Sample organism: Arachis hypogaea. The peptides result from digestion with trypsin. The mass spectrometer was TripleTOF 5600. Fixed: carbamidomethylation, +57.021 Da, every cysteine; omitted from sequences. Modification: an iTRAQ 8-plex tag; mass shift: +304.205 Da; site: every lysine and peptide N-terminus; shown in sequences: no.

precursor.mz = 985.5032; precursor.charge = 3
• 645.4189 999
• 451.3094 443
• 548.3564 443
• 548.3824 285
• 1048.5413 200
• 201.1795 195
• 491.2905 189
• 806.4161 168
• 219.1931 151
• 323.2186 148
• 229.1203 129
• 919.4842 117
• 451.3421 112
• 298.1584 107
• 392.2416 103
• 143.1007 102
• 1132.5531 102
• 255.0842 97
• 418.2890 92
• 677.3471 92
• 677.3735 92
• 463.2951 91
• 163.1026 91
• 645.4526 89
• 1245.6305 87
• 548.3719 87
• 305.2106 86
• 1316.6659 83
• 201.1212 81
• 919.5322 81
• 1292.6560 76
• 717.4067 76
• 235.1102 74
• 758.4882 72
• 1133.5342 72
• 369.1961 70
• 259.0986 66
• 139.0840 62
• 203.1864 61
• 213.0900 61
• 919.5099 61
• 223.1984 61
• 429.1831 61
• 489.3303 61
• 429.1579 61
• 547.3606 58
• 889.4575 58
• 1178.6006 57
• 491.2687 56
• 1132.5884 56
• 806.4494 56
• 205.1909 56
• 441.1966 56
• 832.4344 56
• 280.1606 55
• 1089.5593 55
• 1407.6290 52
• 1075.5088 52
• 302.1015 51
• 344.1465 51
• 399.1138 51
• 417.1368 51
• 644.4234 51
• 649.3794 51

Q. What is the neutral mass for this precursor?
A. It comes to 2953.488 Da, via (m/z − 1.00728) × 3.

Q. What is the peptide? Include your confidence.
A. WWELEEDDGEDLDFLLPPK (secure, 99%)

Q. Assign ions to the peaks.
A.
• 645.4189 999 y3
• 451.3094 443 y1
• 548.3564 443 ?
• 548.3824 285 ?
• 1048.5413 200 b5
• 201.1795 195 ?
• 491.2905 189 b1
• 806.4161 168 b3
• 219.1931 151 ?
• 323.2186 148 y3 2+
• 229.1203 129 ?
• 919.4842 117 ?
• 451.3421 112 ?
• 298.1584 107 ?
• 392.2416 103 ?
• 143.1007 102 ?
• 1132.5531 102 ?
• 255.0842 97 ?
• 418.2890 92 ?
• 677.3471 92 ?
• 677.3735 92 b2
• 463.2951 91 a1
• 163.1026 91 ?
• 645.4526 89 ?
• 1245.6305 87 ?
• 548.3719 87 y2
• 305.2106 86 whole tag
• 1316.6659 83 ?
• 201.1212 81 ?
• 919.5322 81 ?
• 1292.6560 76 ?
• 717.4067 76 ?
• 235.1102 74 ?
• 758.4882 72 ?
• 1133.5342 72 ?
• 369.1961 70 ?
• 259.0986 66 ?
• 139.0840 62 ?
• 203.1864 61 ?
• 213.0900 61 ?
• 919.5099 61 b4
• 223.1984 61 ?
• 429.1831 61 ?
• 489.3303 61 ?
• 429.1579 61 ?
• 547.3606 58 ?
• 889.4575 58 y13 2+
• 1178.6006 57 ?
• 491.2687 56 ?
• 1132.5884 56 ?
• 806.4494 56 ?
• 205.1909 56 ?
• 441.1966 56 ?
• 832.4344 56 ?
• 280.1606 55 ?
• 1089.5593 55 ?
• 1407.6290 52 b8
• 1075.5088 52 ?
• 302.1015 51 ?
• 344.1465 51 internal-DLD
• 399.1138 51 ?
• 417.1368 51 ?
• 644.4234 51 ?
• 649.3794 51 a2

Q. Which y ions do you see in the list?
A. y1, y2, y3 and y13.